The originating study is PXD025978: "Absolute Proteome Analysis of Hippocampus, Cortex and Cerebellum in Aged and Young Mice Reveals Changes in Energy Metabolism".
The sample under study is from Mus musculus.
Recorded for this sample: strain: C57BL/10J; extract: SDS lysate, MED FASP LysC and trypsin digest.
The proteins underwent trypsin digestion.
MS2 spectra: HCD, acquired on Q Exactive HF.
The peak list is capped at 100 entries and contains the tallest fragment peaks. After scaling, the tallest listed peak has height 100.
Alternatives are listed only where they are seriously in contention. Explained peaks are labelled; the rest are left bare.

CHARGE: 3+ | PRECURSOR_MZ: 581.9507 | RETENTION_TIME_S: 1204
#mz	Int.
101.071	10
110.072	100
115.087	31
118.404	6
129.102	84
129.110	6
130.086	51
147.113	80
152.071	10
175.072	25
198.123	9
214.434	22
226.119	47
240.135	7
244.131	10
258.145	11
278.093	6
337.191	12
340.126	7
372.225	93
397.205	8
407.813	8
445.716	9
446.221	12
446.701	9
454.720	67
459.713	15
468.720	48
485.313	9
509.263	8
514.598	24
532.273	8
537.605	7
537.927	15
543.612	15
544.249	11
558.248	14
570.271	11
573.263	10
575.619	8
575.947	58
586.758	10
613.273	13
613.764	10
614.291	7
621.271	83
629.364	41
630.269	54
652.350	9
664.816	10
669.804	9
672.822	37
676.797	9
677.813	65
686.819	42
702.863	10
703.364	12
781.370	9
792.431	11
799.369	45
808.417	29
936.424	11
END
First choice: unknown
Observed mass: 1742.830 Da